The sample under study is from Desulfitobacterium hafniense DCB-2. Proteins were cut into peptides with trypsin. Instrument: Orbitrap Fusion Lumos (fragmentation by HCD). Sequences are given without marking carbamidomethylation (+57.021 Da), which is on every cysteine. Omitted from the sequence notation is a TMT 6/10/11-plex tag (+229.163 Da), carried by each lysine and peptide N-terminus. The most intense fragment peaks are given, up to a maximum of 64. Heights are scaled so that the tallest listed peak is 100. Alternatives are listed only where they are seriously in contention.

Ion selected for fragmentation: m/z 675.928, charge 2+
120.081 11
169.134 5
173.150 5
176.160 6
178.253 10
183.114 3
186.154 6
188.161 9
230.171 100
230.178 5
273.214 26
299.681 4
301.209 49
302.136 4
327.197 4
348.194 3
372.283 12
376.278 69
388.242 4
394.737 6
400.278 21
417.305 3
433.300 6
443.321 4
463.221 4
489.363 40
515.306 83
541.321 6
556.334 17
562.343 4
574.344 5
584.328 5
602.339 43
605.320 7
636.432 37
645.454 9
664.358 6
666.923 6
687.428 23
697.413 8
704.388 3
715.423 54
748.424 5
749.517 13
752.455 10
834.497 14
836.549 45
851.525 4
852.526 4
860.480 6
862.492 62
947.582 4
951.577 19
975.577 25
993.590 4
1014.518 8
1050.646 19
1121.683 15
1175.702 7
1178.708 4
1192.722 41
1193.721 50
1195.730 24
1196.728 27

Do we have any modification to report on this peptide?
None to report.

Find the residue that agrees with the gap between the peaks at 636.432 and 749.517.
With a residue mass of 113.084, leucine or isoleucine (L/I) matches the gap of 113.085.

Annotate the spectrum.
y1 +K at 376.278, y2 +I at 489.363, y3 +F at 636.432, y4 +L at 749.517, y5 +S at 836.549, y6 +D at 951.577, y7 +V at 1050.646, b1 +A at 301.209, b2 +V at 400.278, b3 +D at 515.306, b4 +S at 602.339, b5 +L at 715.423, b6 +F at 862.492, b7 +I at 975.577, b4-H2O at 584.328, b5-H2O at 697.413, a1 at 273.214, a2 at 372.283, a4 at 574.344, a5 at 687.428, a6 at 834.497, a7 at 947.582, precursor-H2O(2+) at 666.923, internal VDS at 302.136, internal SLF at 348.194, internal DSLF at 463.221, imm F at 120.081, whole tag at 230.171

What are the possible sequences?
1. AVDSLFIK (confidence 99%)